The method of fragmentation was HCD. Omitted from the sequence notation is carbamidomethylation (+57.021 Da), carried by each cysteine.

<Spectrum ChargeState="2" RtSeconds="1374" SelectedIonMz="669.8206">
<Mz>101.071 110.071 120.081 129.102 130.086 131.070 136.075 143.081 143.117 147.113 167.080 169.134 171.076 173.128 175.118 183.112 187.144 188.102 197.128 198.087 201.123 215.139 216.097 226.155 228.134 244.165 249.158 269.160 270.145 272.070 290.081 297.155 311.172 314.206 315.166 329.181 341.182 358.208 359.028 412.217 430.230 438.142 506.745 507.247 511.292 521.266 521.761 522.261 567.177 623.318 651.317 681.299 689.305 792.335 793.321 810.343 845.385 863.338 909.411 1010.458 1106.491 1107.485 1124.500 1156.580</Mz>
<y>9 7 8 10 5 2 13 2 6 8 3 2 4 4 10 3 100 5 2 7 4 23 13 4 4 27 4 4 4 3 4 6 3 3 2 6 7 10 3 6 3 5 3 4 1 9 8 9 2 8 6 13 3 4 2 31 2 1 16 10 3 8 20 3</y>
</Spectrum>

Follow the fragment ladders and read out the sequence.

A precursor at m/z 669.8206 with charge 2+ means a neutral mass of 1337.627 Da.

Starting from water plus a proton (19.018), the y series reads from the C-terminus:
y1 147.113: +128.095 = K
y2 244.165: +97.052 = P
y3 358.208: +114.043 = N
y4 521.266: +163.058 = Y
y5 681.299: +160.033 = C(+57.02)
y6 810.343: +129.044 = E
y7 909.411: +99.068 = V
y8 1010.458: +101.047 = T
y9 1124.500: +114.042 = N
The last y ion falls 214.13 short of MH+, which corresponds to a mass that would fit L/I + T

The b ions, taken from the N-terminus, build up from a proton (1.007):
b2 215.139: +214.132 = a mass that would fit L/I + T
b3 329.181: +114.042 = N
b4 430.230: +101.049 = T

The steps fix [214.132 Da]NTVECYNPK, where a mass stands for residues that they leave open.

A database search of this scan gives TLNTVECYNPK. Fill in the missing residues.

The gap of 214.132 is TL, calculated 214.132.
Calculated mass 1337.629 Da; observed 1337.627 Da.

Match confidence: 99%
Matched peaks: a2 (187.144), y6 (810.343), y2 (244.165), b2 (215.139), y9 (1124.500), y7 (909.411), immonium Y (136.075), int NT (216.097), y5 (681.299), y3 (358.208), y1-H2O (129.102), y8 (1010.458), y4 (521.266), y1 (147.113), y9-NH3 (1107.485), y3-NH3 (341.182), int NT-H2O (198.087), b3 (329.181), int NTV-H2O (297.155), b4-H2O (412.217), int NT-CO (188.102), int CYN (438.142), y1-NH3 (130.086), y2-H2O (226.155), int TV-CO (173.128), int TV (201.123), int LN (228.134), y6-H2O (792.335), int EC (290.081), int TV-H2O (183.112), y9-H2O (1106.491), b4 (430.230), b3-H2O (311.172), int EC-H2O (272.070), y6-NH3 (793.321), b2-H2O (197.128), int NTV (315.166), b5-H2O (511.292)